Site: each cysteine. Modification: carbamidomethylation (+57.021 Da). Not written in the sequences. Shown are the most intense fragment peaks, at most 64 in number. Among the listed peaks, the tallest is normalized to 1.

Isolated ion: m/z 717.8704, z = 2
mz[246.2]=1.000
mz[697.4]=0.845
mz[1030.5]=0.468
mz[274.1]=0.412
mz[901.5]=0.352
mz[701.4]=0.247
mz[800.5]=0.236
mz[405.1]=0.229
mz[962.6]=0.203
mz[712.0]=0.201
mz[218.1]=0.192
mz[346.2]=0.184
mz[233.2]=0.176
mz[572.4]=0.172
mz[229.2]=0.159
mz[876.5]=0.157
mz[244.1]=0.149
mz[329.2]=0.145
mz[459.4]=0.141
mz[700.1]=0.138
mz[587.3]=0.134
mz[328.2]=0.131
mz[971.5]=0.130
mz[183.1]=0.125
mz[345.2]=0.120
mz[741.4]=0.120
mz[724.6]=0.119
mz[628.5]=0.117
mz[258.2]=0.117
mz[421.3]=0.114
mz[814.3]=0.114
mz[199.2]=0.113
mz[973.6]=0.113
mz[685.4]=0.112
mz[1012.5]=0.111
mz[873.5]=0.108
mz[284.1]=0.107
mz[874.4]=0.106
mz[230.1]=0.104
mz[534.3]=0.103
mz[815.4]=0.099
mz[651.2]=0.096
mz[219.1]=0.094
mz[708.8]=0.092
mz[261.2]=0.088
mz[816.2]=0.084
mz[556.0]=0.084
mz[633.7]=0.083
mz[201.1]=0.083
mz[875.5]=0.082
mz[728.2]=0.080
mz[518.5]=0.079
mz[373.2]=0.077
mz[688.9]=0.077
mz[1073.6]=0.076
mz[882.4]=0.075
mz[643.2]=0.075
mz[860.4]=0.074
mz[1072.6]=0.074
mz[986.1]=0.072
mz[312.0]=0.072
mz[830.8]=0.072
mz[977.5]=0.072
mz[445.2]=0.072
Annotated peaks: y2 +AK = 218.1, y3 +Q = 346.2, y4 +L = 459.4, y5 +L = 572.4, y6 +E = 701.4, y7 +V = 800.5, y8 +T = 901.5, y9 +E = 1030.5, b2 +CL = 274.1, b3 +M = 405.1, b4 +E = 534.3, y2-NH3 = 201.1, y3-H2O = 328.2, y3-NH3 = 329.2, y9-H2O = 1012.5, a2 = 246.2, precursor-H2O(2+) = 708.8
Interpretation: CLMETVELLQAK
How sure: firm
Modifications: only the fixed ones; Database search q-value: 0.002; Source protein: Dynactin subunit 2 (Dctn2, Q99KJ8); Position in protein: 257-268; Measured neutral mass: 1433.726 Da; Specificity: one end was not made by the enzyme; Order taken from the database: C1-L2, A11-K12

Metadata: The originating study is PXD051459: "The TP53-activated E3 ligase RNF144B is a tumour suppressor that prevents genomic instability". This sample is of Mus musculus origin. The proteins underwent trypsin digestion. MS2 spectra: HCD, acquired on Orbitrap Eclipse. The fragment scans are low resolution (about ±0.5 m/z).